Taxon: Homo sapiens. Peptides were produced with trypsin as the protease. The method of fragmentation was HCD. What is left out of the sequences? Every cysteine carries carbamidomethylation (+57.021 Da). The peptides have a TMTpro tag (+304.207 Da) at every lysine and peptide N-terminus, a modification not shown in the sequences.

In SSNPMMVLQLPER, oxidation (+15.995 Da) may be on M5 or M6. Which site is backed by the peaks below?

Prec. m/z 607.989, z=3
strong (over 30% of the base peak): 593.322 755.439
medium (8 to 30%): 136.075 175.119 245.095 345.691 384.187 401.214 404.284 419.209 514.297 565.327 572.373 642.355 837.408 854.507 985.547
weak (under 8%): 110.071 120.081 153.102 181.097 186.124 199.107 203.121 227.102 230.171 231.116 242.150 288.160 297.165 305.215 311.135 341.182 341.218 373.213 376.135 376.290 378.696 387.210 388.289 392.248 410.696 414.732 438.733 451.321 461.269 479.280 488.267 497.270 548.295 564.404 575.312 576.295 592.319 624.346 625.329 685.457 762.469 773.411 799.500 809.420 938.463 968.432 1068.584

The assignment to M5 agrees with b(5) at 837.408 and y(8) at 985.547, while the assignment to M6 does not. M5 carries the modification: SSNPM[Oxidation]MVLQLPER.

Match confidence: firm, 99%
Fragment assignments:
  175.119 y(1)
  199.107 internal PE-CO
  203.121 internal MV-CO
  227.102 internal PE
  231.116 internal MV
  242.150 internal LQ
  245.095 internal PM[Oxidation]
  305.215 tag ion
  341.218 internal VLQ
  376.135 internal PM[Oxidation]M
  384.187 y(3)-NH3
  392.248 b(1)
  401.214 y(3)
  461.269 b(2)-H2O
  479.280 b(2)
  497.270 y(4)-NH3
  514.297 y(4)
  565.327 a(3)
  575.312 b(3)-H2O
  576.295 b(3)-NH3
  593.322 b(3)
  624.346 y(5)-H2O
  625.329 y(5)-NH3
  642.355 y(5)
  755.439 y(6)
  773.411 b(5)-CH4SO
  837.408 b(5)
  854.507 y(7)
  985.547 y(8)
  1068.584 y(9)-CH4SO